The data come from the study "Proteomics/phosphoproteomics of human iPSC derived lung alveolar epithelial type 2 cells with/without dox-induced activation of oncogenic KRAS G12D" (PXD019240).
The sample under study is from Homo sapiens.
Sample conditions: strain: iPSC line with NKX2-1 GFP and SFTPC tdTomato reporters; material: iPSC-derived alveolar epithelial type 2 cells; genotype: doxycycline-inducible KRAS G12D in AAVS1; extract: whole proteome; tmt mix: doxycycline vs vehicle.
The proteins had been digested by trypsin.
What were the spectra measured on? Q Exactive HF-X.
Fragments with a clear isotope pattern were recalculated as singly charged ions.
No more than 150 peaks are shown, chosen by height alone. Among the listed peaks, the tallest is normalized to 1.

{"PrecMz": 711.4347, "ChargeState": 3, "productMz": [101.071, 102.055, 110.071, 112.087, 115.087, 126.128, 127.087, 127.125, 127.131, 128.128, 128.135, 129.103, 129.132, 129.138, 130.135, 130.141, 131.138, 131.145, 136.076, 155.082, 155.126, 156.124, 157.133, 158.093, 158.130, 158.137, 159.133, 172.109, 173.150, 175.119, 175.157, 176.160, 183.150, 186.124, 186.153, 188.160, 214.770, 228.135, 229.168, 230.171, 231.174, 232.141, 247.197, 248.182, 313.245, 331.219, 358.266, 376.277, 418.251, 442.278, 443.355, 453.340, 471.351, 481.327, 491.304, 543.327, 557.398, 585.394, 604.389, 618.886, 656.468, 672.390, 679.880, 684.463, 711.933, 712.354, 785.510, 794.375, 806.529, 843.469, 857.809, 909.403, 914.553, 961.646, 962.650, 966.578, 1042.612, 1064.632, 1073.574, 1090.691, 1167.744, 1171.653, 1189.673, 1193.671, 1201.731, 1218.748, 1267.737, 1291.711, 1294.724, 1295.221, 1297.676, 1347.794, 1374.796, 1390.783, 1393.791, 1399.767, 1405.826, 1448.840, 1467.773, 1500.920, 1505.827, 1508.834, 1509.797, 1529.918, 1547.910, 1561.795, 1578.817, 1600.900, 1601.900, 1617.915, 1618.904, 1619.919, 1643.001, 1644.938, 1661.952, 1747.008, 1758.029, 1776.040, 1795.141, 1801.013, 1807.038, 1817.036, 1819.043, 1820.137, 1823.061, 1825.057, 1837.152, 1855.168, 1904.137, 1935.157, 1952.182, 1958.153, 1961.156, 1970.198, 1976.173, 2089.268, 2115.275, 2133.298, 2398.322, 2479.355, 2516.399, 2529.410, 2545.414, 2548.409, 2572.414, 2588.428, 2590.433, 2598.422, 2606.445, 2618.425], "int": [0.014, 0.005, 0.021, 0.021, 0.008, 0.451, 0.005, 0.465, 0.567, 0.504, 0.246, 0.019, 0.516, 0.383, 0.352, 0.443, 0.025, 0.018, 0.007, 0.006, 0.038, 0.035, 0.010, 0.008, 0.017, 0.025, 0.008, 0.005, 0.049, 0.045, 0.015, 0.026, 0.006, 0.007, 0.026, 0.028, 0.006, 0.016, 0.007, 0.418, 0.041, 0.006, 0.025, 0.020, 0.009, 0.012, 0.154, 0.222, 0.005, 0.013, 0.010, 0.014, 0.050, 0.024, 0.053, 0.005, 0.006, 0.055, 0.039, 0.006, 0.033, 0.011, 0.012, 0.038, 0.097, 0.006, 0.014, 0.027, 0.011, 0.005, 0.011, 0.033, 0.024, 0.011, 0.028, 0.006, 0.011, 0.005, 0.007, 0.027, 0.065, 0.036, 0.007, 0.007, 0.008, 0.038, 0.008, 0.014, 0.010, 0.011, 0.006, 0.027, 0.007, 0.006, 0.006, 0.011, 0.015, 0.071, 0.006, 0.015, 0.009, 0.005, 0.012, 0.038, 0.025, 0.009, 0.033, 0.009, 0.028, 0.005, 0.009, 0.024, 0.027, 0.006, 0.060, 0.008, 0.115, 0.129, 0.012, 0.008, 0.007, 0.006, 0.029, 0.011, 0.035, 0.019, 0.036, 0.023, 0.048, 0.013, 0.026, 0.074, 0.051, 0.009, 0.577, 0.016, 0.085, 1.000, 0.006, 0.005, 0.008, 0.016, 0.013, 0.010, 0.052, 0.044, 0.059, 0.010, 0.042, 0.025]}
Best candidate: K(tmt)LNVTEQEK(tmt)IDK(tmt) [moderate, 65%] / (tmt)-KLNVTEQEK(tmt)IDK(tmt) [very low, 35%]
The site of the modification is ambiguous.
Species: Homo sapiens
Measured neutral mass: 2131.282 Da
Ion assignments, taking the likeliest candidate: 101.071 [Imm-Q], 102.055 [Imm-E], 126.128 [reporter], 127.125 [reporter], 127.131 [reporter], 128.128 [reporter], 128.135 [reporter], 129.132 [reporter], 129.138 [reporter], 130.135 [reporter], 130.141 [reporter], 131.138 [reporter], 131.145 [reporter], 230.171 [whole tag], 231.174 [whole tag M+1], 358.266 [y1-H2O], 376.277 [y1], 443.355 [a2], 453.340 [b2-H2O], 471.351 [b2], 481.327 [y4++], 491.304 [y2], 557.398 [a3], 585.394 [b3], 604.389 [y3], 656.468 [a4], 684.463 [b4], 785.510 [b5], 914.553 [b6], 961.646 [y4], 1042.612 [b7], 1090.691 [y5], 1171.653 [b8], 1201.731 [y6-NH3], 1218.748 [y6], 1347.794 [y7], 1448.840 [y8], 1547.910 [y9], 1644.938 [y10-NH3], 1661.952 [y10]